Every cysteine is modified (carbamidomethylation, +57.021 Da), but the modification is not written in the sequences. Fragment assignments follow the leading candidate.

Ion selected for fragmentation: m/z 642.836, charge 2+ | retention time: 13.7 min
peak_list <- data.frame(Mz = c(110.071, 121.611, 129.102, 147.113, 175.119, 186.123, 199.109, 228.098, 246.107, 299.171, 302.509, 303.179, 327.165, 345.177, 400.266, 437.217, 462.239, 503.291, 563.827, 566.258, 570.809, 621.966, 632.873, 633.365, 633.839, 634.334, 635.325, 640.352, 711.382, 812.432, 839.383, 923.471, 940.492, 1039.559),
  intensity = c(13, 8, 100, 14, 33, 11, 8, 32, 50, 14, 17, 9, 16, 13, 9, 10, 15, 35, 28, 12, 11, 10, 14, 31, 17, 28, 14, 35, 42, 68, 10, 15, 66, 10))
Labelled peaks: 175.119 [y1] | 303.179 [y3] | 503.291 [y5] | 640.352 [y6] | 711.382 [y7] | 812.432 [y8] | 940.492 [y9] | 1039.559 [y10] | 570.809 [y11(2+)] | 246.107 [b3] | 345.177 [b4] | 923.471 [y9-NH3] | 462.239 [y9-NH3(2+)] | 228.098 [b3-H2O] | 327.165 [b4-H2O] | 633.839 [precursor-H2O(2+)] | 110.071 [imm. H]
Best candidate: SGTVQTAHTVAGR
Estimated confidence: secure
Modified residues: none; Elemental formula: C52H89N19O19; Explained intensity: 59%; Cleavages seen: 9 of 12; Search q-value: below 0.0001; Precursor neutral mass: 1283.657 Da; Order not shown by the fragments: S1-G2, T9-V10, A11-G12

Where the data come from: Organism: Nasonia vitripennis. Protein cleavage by trypsin. The mass spectrometer used for acquisition was Q Exactive HF.